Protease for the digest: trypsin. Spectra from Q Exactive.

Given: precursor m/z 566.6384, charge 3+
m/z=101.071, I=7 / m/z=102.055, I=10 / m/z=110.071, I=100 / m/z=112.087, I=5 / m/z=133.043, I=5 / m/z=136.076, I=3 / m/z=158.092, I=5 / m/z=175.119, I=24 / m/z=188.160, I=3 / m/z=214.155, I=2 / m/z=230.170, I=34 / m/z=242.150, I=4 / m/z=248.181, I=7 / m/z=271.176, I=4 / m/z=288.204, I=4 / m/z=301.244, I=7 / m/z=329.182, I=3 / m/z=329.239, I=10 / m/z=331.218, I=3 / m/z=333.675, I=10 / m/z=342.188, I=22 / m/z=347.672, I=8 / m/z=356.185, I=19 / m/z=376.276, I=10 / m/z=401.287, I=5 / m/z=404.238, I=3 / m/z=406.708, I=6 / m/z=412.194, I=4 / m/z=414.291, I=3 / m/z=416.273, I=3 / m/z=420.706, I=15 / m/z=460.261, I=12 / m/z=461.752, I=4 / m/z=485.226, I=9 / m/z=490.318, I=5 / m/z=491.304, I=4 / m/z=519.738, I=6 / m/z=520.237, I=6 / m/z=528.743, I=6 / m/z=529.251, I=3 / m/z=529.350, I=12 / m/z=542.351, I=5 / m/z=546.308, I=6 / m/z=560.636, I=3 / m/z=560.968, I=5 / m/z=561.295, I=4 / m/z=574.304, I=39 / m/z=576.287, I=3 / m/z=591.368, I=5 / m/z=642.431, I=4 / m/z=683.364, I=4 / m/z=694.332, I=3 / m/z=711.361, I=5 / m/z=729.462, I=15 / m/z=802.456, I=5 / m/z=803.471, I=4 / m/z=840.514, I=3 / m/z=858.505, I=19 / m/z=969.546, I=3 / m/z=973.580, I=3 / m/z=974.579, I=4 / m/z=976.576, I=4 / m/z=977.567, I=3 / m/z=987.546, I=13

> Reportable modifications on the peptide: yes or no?
Yep: a TMT 6/10/11-plex tag on the N-terminus.

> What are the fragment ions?
175.119 y1 +R
288.204 y2 +L
401.287 y3 +I
529.350 y4 +Q
642.431 y5 +I
729.462 y6 +S
858.505 y7 +E
987.546 y8 +E
331.218 b1 +(tmt)-T
460.261 b2 +E
574.304 b3 +N
711.361 b4 +H
356.185 b4²⁺
420.706 b5²⁺ +E
485.226 b6²⁺ +E
528.743 b7²⁺ +S
158.092 y1-NH3
271.176 y2-NH3
969.546 y8-H2O
694.332 b4-NH3
347.672 b4-NH3²⁺
412.194 b5-NH3²⁺
519.738 b7-H2O²⁺
546.308 a3
683.364 a4
560.636 precursor-H2O³⁺
560.968 precursor-NH3³⁺
214.155 internal IQ-CO
242.150 internal IQ
329.182 internal SIQ
101.071 immonium Q
102.055 immonium E
110.071 immonium H
112.087 immonium R-NH3
230.170 cleaved tag
520.237 b7-H2O²⁺ 13C

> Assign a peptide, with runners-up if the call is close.
(tmt)-TENHEESIQILR - 99%

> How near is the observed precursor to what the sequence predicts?
-0.8 ppm, based on a calculated m/z of 566.6388.

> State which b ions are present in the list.
b1, b2, b3, b4, b5, b6 and b7.

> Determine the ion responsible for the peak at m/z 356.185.
Ion: b4²⁺. m/z: 356.185. Corresponds to the first 4 residues (TENH), charge 2+.